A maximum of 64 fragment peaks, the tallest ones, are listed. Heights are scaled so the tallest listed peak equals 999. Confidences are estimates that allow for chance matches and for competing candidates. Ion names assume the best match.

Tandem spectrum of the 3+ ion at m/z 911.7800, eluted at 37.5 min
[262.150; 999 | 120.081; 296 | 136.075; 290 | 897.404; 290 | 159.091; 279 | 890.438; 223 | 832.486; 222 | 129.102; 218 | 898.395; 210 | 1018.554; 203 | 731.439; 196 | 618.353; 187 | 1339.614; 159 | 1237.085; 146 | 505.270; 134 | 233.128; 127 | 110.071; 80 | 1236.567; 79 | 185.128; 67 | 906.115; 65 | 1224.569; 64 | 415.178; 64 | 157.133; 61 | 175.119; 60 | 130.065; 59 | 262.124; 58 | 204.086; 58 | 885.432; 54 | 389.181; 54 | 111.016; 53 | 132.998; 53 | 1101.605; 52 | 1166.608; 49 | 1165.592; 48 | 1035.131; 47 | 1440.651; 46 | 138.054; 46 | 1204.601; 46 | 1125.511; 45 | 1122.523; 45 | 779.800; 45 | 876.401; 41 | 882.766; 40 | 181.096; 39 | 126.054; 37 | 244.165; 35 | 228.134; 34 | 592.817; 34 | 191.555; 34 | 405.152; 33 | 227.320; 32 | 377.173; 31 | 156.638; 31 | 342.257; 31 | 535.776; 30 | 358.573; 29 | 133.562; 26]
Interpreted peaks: 136.08 [imm. Y]; 157.13 [a2]; 159.09 [imm. W]; 175.12 [y1]; 185.13 [b2]; 262.15 [y2]; 377.17 [y3]; 415.18 [b4]; 505.27 [y4]; 618.35 [y5]; 731.44 [y6]; 832.49 [y7]; 890.44 [precursor-CH4SO+++]; 906.12 [precursor-NH3+++]; 1018.55 [y8]; 1125.51 [b9]; 1165.59 [y9]; 1224.57 [b10]; 1236.57 [b20++]; 1339.61 [b11]; 1440.65 [b12]
Best hit: LADDLYRYDVDTQM(+15.99)WTILKDSR - almost certain, 99%
PTMs: oxidation on M14 | Theoretical neutral mass: 2732.3116 Da | Intensity explained: 58% | Cleavages seen: 15 of 21 | Protein match: Attractin (ATRN, O75882) | Species: Homo sapiens | Precursor neutral mass: 2732.318 Da | Stretches of unproven order: L1-A2, L5-D9

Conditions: The biological source of the sample is Homo sapiens. Sample conditions: material: urine; clinical group: healthy; extract: protein fraction (ultrafiltration retentate, digested); fraction: fraction 7-9; method: LC-MS/MS, Q Exactive. The method of fragmentation was HCD.